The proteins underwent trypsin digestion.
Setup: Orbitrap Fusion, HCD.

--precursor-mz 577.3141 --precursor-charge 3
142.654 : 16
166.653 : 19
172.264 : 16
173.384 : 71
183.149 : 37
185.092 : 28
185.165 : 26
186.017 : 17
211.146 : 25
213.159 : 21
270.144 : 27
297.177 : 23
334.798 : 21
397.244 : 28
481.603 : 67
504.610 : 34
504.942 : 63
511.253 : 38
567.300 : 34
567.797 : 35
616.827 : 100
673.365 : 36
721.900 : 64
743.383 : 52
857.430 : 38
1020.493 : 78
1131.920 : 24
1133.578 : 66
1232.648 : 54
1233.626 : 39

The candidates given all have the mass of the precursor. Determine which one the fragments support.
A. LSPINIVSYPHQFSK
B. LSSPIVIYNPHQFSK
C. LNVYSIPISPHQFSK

B - LSSPIVIYNPHQFSK.

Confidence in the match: 99%
Interpreted peaks:
m/z 743.383: y6
m/z 857.430: y7
m/z 1020.493: y8
m/z 1133.578: y9
m/z 1232.648: y10
m/z 616.827: y10++
m/z 673.365: y11++
m/z 721.900: y12++
m/z 481.603: y12+++
m/z 270.144: b3-H2O
m/z 183.149: internal PI-CO
m/z 185.092: internal SP
m/z 185.165: internal IV-CO
m/z 211.146: internal PI
m/z 213.159: internal IV
m/z 397.244: internal SPIV